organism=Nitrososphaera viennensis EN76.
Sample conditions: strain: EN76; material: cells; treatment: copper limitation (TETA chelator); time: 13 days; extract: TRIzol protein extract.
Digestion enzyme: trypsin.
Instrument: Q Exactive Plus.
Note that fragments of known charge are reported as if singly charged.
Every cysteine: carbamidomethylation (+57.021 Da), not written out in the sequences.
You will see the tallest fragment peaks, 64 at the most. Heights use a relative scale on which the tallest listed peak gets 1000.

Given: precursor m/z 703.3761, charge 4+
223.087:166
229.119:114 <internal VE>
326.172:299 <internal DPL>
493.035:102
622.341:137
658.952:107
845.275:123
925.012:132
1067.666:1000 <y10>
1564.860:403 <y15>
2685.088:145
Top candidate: LFVEDTEAEVLGDPLDPKTTVGPLVR 60%
Neutral mass: 2809.475 Da